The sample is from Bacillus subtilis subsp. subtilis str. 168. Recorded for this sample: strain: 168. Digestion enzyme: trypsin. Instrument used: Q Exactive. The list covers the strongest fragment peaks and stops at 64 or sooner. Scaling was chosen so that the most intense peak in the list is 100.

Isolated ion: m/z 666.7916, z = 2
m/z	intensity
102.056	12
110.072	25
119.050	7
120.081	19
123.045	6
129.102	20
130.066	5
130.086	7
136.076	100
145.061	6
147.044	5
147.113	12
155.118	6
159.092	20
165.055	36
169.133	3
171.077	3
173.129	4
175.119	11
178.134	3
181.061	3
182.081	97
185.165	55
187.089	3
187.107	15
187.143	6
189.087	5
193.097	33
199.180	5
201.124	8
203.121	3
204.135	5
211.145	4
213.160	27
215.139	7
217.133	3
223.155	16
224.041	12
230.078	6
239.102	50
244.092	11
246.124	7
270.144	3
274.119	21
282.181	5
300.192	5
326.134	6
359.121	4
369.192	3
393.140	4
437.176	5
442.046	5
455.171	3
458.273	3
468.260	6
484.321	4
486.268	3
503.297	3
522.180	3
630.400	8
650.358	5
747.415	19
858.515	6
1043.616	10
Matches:
#1 VISWYDNESGY (0.99)
Modified residues: none; Formula: C61H81N13O21; Theoretical neutral mass: 1331.5670 Da; Cleavages seen: 7 of 10; From protein: Glyceraldehyde-3-phosphate dehydrogenase 1 (gapA, P09124); Residues: 309-319; Taxon: Bacillus subtilis; Termini: one end was not made by the enzyme
Fragment ions:
| m/z | ion |
|---|---|
| 102.056 | immonium E |
| 136.076 | immonium Y |
| 145.061 | internal SG |
| 159.092 | immonium W |
| 173.129 | internal IS-CO |
| 182.081 | y1 |
| 185.165 | a2 |
| 201.124 | internal IS |
| 213.160 | b2 |
| 230.078 | internal DN |
| 239.102 | y2 |
| 244.092 | internal NE |
| 246.124 | internal SW-CO |
| 274.119 | internal SW |
| 282.181 | b3-H2O |
| 300.192 | b3 |
| 326.134 | y3 |
| 359.121 | internal DNE |
| 393.140 | internal YDN |
| 455.171 | y4 |
| 458.273 | a4 |
| 468.260 | b4-H2O |
| 486.268 | b4 |
| 522.180 | internal YDNE |